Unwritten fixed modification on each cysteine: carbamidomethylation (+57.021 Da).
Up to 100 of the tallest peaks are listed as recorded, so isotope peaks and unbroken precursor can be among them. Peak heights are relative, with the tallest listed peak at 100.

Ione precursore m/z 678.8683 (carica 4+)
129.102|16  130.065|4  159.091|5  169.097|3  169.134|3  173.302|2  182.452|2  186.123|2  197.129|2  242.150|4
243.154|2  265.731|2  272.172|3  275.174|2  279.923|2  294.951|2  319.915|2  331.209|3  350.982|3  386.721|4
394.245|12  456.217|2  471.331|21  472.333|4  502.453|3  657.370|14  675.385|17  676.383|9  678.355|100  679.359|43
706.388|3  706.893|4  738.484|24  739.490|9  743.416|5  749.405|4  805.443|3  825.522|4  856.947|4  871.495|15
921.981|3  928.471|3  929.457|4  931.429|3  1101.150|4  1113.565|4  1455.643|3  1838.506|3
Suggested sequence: KPPAPPSPVQSQSPSTNWSPAVPVKK selected as M+1, 90%
Molecular formula: C123H195N33O36 | Calculated monoisotopic mass: 2710.4442 Da | Intensity explained: 43% | Bond coverage: 10 of 25 | From protein: Serine/arginine repetitive matrix protein 1 (SRRM1, Q8IYB3) | Residues: 763-788 | Precursor neutral mass: 2711.444 Da (M+1 peak) | Order not fixed by the main ion series: K1-A4, P5-S7, S11-Q12, S13-P14, S15-W18, P20-V22, P23-K26
Annotation:
m/z 129.102: y1-H2O
m/z 159.091: imm(W)
m/z 169.097: int PA
m/z 169.134: int PV-CO
m/z 197.129: int PV
m/z 386.721: b8²⁺
m/z 394.245: b4
m/z 471.331: y4
m/z 472.333: y4 isotope
m/z 657.370: y12²⁺
m/z 675.385: b7
m/z 676.383: b7 isotope
m/z 738.484: y7
m/z 739.490: y7 isotope
m/z 749.405: y14²⁺
m/z 825.522: y8
m/z 856.947: y16²⁺
m/z 871.495: b9

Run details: Sample species: Homo sapiens. Proteins were cut into peptides with trypsin. Fragmentation was carried out by HCD.